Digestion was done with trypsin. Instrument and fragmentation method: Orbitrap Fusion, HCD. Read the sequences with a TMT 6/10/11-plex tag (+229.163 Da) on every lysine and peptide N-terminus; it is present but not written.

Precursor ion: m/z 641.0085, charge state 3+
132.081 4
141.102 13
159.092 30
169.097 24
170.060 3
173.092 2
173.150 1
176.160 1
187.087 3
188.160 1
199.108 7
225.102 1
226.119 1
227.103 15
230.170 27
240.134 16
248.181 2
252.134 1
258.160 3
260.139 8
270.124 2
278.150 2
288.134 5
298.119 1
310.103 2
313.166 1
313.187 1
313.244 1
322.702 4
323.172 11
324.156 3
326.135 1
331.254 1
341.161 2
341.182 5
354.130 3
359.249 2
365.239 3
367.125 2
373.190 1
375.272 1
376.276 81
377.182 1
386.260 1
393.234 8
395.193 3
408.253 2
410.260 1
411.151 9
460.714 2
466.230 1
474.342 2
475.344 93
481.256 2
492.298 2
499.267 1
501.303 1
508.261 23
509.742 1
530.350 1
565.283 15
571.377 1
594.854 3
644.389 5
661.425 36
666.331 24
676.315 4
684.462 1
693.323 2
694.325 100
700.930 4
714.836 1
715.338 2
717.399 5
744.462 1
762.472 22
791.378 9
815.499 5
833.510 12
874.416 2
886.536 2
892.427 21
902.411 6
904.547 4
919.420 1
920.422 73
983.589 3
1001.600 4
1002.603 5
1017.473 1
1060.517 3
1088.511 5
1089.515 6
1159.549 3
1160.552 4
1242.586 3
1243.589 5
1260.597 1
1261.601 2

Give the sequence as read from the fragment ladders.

Precursor (3+) at m/z 641.0085: neutral mass 1920.004 Da.

y ions read from the C-terminal end; the starting point is water plus a proton (19.018):
y1 376.276: +357.258 = K(+229.16)
y2 475.344: +99.068 = V
y3 661.425: +186.081 = W
y4 762.472: +101.047 = T
y5 833.510: +71.038 = A
y6 904.547: +71.037 = A
y7 1001.600: +97.053 = P
Difference between MH+ and the last y ion: 919.41 = a gap that this step does not resolve

Reading the b ions from the N-terminus, with a proton (1.007) as the start:
b1 393.234: +392.227 = Y with the terminal +229.16
b2 508.261: +115.027 = D
b3 565.283: +57.022 = G
b4 694.325: +129.042 = E
b5 791.378: +97.053 = P
b6 920.422: +129.044 = E
b7 1017.473: +97.051 = P
b8 1088.511: +71.038 = A
b9 1159.549: +71.038 = A
b10 1260.597: +101.048 = T
Remainder from the last b ion to MH+ minus water: 642.40 = a gap that this step does not resolve

Answer: the peptide is YDGEPEPAATWVK, with calculated mass 1920.003 Da.

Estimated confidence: confident, 99%
Annotated peaks:
m/z 141.102: internal PA-CO
m/z 159.092: Imm-W
m/z 169.097: internal PA
m/z 173.092: internal AT
m/z 199.108: internal EP-CO
m/z 227.103: internal EP
m/z 230.170: cleaved tag
m/z 240.134: internal PAA
m/z 260.139: internal TW-CO
m/z 270.124: internal TW-H2O
m/z 288.134: internal TW
m/z 322.702: y3-NH3^2+
m/z 324.156: internal PEP
m/z 341.182: internal PAAT
m/z 359.249: y1-NH3
m/z 365.239: a1
m/z 376.276: y1
m/z 393.234: b1
m/z 395.193: internal PEPA
m/z 408.253: y5-H2O^2+
m/z 466.230: internal PEPAA
m/z 475.344: y2
m/z 492.298: y7-H2O^2+
m/z 501.303: y7^2+
m/z 508.261: b2
m/z 565.283: b3
m/z 661.425: y3
m/z 666.331: a4
m/z 676.315: b4-H2O
m/z 694.325: b4
m/z 744.462: y4-H2O
m/z 762.472: y4
m/z 791.378: b5
m/z 815.499: y5-H2O
m/z 833.510: y5
m/z 886.536: y6-H2O
m/z 892.427: a6
m/z 902.411: b6-H2O
m/z 904.547: y6
m/z 920.422: b6
m/z 983.589: y7-H2O
m/z 1001.600: y7
m/z 1002.603: y7 M+1
m/z 1017.473: b7
m/z 1060.517: a8
m/z 1088.511: b8
m/z 1089.515: b8 M+1
m/z 1159.549: b9
m/z 1160.552: b9 M+1
m/z 1242.586: b10-H2O
m/z 1260.597: b10
m/z 1261.601: b10 M+1